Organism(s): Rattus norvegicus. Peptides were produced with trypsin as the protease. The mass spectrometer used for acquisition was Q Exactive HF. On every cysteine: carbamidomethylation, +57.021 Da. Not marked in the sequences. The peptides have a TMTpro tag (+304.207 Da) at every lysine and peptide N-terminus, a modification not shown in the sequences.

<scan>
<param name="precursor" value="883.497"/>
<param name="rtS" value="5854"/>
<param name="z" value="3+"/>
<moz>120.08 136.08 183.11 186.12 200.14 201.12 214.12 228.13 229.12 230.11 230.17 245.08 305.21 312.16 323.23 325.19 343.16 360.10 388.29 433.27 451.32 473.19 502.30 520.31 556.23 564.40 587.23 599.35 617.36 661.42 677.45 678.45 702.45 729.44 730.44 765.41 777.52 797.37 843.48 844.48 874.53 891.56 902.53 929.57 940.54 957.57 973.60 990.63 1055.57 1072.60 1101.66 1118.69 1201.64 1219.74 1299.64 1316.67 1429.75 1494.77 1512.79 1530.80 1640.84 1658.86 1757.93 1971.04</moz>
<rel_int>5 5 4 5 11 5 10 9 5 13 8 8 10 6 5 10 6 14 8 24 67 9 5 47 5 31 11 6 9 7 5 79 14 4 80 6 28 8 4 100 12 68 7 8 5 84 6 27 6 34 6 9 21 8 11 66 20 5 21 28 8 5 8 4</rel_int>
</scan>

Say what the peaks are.
y1 +K: 451.32
y2 +L: 564.40
y3 +N: 678.45
y4 +V: 777.52
y5 +N: 891.56
y6 +V: 990.63
y7 +Q: 1118.69
y8 +T: 1219.74
b1 +Q: 433.27
b2 +S: 520.31
b3 +P: 617.36
b4 +I: 730.44
b5 +N: 844.48
b6 +I: 957.57
b7 +D: 1072.60
b8 +E: 1201.64
b9 +D: 1316.67
b10 +L: 1429.75
b11 +T: 1530.80
b12 +Q: 1658.86
b13 +V: 1757.93
b15 +NV: 1971.04
y3-NH3: 661.42
y5-NH3: 874.53
y6-NH3: 973.60
y7-NH3: 1101.66
b2-H2O: 502.30
b3-H2O: 599.35
b6-NH3: 940.54
b7-NH3: 1055.57
b9-NH3: 1299.64
b11-H2O: 1512.79
b12-H2O: 1640.84
a4: 702.45
a6: 929.57
int. VN-CO: 186.12
int. IN-CO: 200.14
int. ID-CO: 201.12
int. VN: 214.12
int. IN: 228.13
int. ID: 229.12
int. TQ: 230.11
int. DE: 245.08
int. PIN: 325.19
int. NID: 343.16
int. DED: 360.10
int. IDED: 473.19
whole tag: 305.21

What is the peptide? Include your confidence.
  QSPINIDEDLTQVNVNLK, probability 99%

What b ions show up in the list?
b1, b2, b3, b4, b5, b6, b7, b8, b9, b10, b11, b12, b13 and b15.

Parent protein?
Receptor-type tyrosine-protein phosphatase zeta (Ptprz1, Q62656), residues 61 to 78.

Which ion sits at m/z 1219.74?
You are looking at y8 at m/z 1219.74, which corresponds to the last 8 residues (TQVNVNLK), charge 1+.

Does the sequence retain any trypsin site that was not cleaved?
No.